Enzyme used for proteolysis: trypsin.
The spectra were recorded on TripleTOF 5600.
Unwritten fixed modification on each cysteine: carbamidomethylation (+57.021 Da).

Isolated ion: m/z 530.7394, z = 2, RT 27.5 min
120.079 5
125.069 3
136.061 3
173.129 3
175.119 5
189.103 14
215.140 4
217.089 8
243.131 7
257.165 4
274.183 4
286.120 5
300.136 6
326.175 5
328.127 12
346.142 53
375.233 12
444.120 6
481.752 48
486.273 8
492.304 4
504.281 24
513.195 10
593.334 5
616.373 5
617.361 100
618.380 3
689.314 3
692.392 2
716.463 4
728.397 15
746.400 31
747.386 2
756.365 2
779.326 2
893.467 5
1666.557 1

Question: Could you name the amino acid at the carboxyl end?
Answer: R (arginine).

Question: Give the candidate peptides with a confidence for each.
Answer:
- S[+79.9663]FEIETVR [0.99]

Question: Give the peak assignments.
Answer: 617.361 y5, 346.142 b3-H3PO4, 481.752 precursor-H3PO4 2+, 746.400 y6, 504.281 y4, 728.397 y6-H2O, 375.233 y3, 486.273 y4-H2O, 243.131 EI internal, 444.120 b3, 893.467 y7, 120.079 Imm-F, 175.119 y1, 257.165 y2-NH3, 215.140 EI-CO internal, 274.183 y2, 689.314 b6-H3PO4

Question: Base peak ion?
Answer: The peak at m/z 617.361 belongs to y5, i.e. the last 5 residues (IETVR), charge 1+.

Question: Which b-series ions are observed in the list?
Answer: b3.

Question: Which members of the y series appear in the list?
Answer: y1, y2, y3, y4, y5, y6 and y7.